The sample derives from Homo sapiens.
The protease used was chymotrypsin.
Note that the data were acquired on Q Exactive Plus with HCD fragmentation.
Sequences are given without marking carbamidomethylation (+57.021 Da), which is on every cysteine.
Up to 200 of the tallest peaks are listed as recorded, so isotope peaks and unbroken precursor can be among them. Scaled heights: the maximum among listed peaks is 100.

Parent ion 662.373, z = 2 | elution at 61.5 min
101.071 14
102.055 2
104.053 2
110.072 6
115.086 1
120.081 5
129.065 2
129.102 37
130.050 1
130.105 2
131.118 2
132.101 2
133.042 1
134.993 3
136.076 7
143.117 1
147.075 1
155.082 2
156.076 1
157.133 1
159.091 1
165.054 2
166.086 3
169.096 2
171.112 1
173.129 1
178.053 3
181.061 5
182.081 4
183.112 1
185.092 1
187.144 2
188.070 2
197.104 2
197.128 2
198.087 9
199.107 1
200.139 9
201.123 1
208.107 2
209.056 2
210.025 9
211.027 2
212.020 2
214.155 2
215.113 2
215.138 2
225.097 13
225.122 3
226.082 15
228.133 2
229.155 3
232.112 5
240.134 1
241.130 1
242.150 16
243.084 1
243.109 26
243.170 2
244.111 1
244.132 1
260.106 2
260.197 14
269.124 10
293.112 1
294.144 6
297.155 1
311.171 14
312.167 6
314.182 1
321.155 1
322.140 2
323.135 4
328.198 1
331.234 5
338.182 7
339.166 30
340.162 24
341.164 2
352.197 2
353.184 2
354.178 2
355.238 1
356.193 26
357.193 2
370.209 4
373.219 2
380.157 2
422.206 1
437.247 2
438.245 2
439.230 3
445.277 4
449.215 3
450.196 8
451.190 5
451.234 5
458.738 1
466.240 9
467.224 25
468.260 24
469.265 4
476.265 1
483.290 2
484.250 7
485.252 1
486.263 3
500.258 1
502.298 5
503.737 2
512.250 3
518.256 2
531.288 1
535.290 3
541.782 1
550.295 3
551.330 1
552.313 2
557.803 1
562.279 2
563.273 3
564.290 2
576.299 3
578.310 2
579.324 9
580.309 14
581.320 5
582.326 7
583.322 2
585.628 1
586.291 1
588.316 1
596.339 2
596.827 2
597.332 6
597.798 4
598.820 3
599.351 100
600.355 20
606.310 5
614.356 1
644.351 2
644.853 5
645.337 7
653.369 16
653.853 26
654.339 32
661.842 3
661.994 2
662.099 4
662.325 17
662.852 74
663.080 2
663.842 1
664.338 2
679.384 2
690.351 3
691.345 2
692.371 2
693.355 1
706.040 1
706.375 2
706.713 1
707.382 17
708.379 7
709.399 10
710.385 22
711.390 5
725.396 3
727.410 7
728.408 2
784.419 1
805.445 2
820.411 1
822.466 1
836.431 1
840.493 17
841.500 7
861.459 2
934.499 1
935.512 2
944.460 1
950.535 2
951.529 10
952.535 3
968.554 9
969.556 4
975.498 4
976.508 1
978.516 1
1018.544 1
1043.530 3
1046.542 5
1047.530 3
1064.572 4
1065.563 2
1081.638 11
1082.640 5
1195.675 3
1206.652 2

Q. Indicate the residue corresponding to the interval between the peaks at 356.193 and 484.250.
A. Here the gap is 128.057, a match for glutamine (Q) with its residue mass of 128.059.

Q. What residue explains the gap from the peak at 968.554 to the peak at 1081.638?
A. They sit 113.084 apart, and that matches leucine or isoleucine (L/I) (residue mass 113.084).

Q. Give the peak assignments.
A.
y1 132.101
y2 260.197
y3 331.234
y4 445.277
y5 502.298
y6 599.351
y7 727.410
y8 840.493
y9 968.554
y10 1081.638
y11 1195.675
b2 243.109
b3 356.193
b4 484.250
b5 597.332
b6 725.396
b11 2+ 596.827
y2-NH3 243.170
y6-NH3 582.326
y7-NH3 710.385
y9-NH3 951.529
y9-NH3 2+ 476.265
b2-H2O 225.097
b2-NH3 226.082
b3-H2O 338.182
b3-NH3 339.166
b4-H2O 466.240
b4-NH3 467.224
b5-H2O 579.324
b5-NH3 580.309
b6-H2O 707.382
b8-H2O 861.459
b9-H2O 975.498
b10-H2O 1046.542
b10-NH3 1047.530
b11-NH3 2+ 588.316
a1 101.071
a2 215.113
a3 328.198
prec-H2O 2+ 653.369
prec-NH3 2+ 653.853
internal-PG 155.082
internal-AK 200.139
internal-LQ-CO 214.155
internal-NL 228.133
internal-LQ 242.150
internal-PGN 269.124
internal-NAK 314.182
internal-PGNA 340.162
internal-QLQ 370.209
internal-PGNAK 468.260
internal-LQLQ 483.290
b2 13C 244.111
internal-PGNA 13C 341.164
b3 13C 357.193
internal-PGNAK 13C 469.265
b4 13C 485.252
y6 13C 600.355
b6-H2O 13C 708.379
y7-NH3 13C 711.390
y7 13C 728.408
y8 13C 841.500
y9-NH3 13C 952.535
y9 13C 969.556
b9-H2O 13C 976.508
y10 13C 1082.640

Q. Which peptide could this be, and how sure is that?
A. QNLQLQPGNAKL
P(correct): 0.99
Lower-ranked matches: none close

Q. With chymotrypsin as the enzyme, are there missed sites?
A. 2, namely after L3 and L5.

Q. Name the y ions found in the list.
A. y1, y2, y3, y4, y5, y6, y7, y8, y9, y10 and y11.

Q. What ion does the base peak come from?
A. The annotation at m/z 599.351 is y6, which stands for the last 6 residues (PGNAKL), charge 1+.

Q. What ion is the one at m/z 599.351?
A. The ion observed at m/z 599.351 is y6. It represents the last 6 residues (PGNAKL), charge 1+.